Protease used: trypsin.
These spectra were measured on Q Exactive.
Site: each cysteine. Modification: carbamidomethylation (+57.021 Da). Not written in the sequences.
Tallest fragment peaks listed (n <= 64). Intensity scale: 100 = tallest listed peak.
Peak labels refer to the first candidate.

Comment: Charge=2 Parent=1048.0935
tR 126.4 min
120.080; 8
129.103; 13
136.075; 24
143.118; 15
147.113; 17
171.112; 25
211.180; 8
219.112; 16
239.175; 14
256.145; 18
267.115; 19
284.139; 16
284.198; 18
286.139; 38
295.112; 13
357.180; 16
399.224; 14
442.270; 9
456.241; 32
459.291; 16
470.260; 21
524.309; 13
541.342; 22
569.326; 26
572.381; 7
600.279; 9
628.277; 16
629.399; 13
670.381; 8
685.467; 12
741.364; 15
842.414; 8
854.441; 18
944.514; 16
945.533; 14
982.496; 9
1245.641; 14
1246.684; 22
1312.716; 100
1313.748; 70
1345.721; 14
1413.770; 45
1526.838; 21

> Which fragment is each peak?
{"y1-18": 129.103, "a2": 143.118, "y1": 147.113, "b2": 171.112, "b3": 284.198, "internal LDG": 286.139, "b4": 399.224, "y4-17": 442.270, "b5": 456.241, "y4": 459.291, "b6": 569.326, "y5": 572.381, "internal PAECGL": 628.277, "y6": 685.467, "y12": 1312.716, "y13": 1413.770, "y14": 1526.838}

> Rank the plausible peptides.
#1 AVLDGLLTPAECGLLLQLAK (prob. 99%)

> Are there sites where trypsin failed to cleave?
None present.

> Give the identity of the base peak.
m/z 1312.716 is due to y12, that is, the last 12 residues (PAECGLLLQLAK), charge 1+.